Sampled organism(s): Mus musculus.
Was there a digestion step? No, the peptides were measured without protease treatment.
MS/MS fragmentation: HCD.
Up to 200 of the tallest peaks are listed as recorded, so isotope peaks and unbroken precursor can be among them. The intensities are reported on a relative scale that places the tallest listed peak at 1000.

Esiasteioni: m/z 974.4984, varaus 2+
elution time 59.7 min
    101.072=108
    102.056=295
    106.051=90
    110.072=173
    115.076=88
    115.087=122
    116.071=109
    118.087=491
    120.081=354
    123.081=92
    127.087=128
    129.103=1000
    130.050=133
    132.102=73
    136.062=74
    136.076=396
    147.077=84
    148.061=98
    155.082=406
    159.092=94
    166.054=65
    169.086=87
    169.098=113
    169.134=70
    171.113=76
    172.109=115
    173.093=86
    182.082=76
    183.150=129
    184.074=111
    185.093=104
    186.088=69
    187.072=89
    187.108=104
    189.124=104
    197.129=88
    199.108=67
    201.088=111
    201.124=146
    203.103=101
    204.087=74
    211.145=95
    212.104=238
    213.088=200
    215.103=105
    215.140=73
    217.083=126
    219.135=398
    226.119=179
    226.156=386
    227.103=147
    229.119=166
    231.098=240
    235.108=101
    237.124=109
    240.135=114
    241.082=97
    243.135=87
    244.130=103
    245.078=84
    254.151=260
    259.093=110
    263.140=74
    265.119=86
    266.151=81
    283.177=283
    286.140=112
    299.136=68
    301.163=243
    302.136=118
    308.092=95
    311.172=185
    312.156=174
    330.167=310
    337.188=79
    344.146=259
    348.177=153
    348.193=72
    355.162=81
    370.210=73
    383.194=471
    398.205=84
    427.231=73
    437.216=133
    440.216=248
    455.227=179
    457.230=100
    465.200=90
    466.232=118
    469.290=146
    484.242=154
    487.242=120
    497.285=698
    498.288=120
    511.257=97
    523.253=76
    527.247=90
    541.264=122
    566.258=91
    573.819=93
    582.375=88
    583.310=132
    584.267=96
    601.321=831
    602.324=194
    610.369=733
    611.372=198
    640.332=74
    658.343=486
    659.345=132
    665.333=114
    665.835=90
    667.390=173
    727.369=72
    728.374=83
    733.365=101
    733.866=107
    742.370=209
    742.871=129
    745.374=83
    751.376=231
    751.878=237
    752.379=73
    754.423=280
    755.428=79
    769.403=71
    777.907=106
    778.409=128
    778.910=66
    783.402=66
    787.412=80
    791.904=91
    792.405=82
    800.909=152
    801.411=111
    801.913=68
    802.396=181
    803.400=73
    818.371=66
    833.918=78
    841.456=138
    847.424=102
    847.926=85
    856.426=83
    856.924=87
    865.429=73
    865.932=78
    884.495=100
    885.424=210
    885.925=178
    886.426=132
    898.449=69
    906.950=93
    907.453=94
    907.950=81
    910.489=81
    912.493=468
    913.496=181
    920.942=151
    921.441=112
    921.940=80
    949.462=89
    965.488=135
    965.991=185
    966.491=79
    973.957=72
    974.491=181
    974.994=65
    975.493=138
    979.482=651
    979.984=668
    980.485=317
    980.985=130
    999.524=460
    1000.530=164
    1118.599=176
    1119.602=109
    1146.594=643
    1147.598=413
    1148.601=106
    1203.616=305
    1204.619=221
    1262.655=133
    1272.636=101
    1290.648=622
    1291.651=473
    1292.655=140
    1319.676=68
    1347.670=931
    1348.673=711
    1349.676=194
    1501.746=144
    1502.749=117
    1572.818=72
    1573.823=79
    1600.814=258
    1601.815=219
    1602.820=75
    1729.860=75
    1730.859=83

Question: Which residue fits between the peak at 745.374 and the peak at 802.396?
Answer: A gap of 57.022 fits glycine (G), residue mass 57.021.

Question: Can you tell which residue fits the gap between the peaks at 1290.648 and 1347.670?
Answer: The gap is 57.022, which matches glycine (G), residue mass 57.021.

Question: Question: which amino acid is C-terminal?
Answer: Valine (V)

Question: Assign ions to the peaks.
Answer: immonium E (102.056); y1+ (118.087); immonium F (120.081); GP-CO internal (127.087); GP internal (155.082); PV-CO internal (169.134); LG internal (171.113); SP internal (185.093); PV internal (197.129); y2-H2O+ (201.124); ET-CO internal (203.103); GPG internal (212.104); ET-H2O internal (213.088); y2+ (219.135); VE internal (229.119); ET internal (231.098); SF internal (235.108); PGV internal (254.151); GVE internal (286.140); GSGP internal (299.136); b3+ (301.163); GPGV internal (311.172); y3-H2O+ (330.167); y3+ (348.177); PGVE internal (383.194); a5+ (469.290); PGVET internal (484.242); b5+ (497.285); b5+ isotope (498.288); a6+ (582.375); y6-H2O+ (583.310); y6+ (601.321); y6+ isotope (602.324); b6+ (610.369); b6+ isotope (611.372); y7-H2O+ (640.332); y7+ (658.343); y7+ isotope (659.345); b15-H2O++ (665.333); b15-H2O++ isotope (665.835); b7+ (667.390); y8-H2O+ (727.369); b17-H2O++ (742.370); b17-H2O++ isotope (742.871); y8+ (745.374); b17++ (751.376); b17++ isotope (751.878); b17++ 2nd isotope (752.379); b8+ (754.423); b8+ isotope (755.428); b18-H2O++ (791.904); b18-H2O++ isotope (792.405); b18++ (800.909); b18++ isotope (801.411); b18++ 2nd isotope (801.913); y9+ (802.396); y9+ isotope (803.400); b9+ (841.456); b19-H2O++ (856.426); b19-H2O++ isotope (856.924); b19++ (865.429); b19++ isotope (865.932); a10+ (884.495); b20-H2O++ (906.950); b20-H2O++ isotope (907.453); b20-H2O++ 2nd isotope (907.950); b10+ (912.493); b10+ isotope (913.496); y10+ (949.462); p-H2O++ (965.488); p-H2O++ isotope (965.991); p-H2O++ 2nd isotope (966.491); p++ (974.491); p++ isotope (974.994); p++ 2nd isotope (975.493); b11+ (999.524); b11+ isotope (1000.530); a12+ (1118.599); a12+ isotope (1119.602); b12+ (1146.594); b12+ isotope (1147.598); b12+ 2nd isotope (1148.601); b13+ (1203.616); b13+ isotope (1204.619); a14+ (1262.655); b14-H2O+ (1272.636); b14+ (1290.648); b14+ isotope (1291.651); b14+ 2nd isotope (1292.655); a15+ (1319.676); b15+ (1347.670); b15+ isotope (1348.673); b15+ 2nd isotope (1349.676); b17+ (1501.746); b17+ isotope (1502.749); a18+ (1572.818); a18+ isotope (1573.823); b18+ (1600.814); b18+ isotope (1601.815); b18+ 2nd isotope (1602.820); b19+ (1729.860); b19+ isotope (1730.859)

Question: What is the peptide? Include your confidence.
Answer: RGSPVLGSSASFGSGPGVETV
Confidence in the match: confident, 99%
Alternative assignments: none

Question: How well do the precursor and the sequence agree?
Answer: We calculate m/z 974.4922, so the error is +6.4 ppm.

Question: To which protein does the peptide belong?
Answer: Epsin-2 (Epn2, Q8CHU3), residues 524 to 544.

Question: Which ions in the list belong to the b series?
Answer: b3, b5, b6, b7, b8, b9, b10, b11, b12, b13, b14, b15, b17, b18 and b19.

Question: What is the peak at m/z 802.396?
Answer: The signal at m/z 802.396 is annotated y9+: the last 9 residues (GSGPGVETV), charge 1+.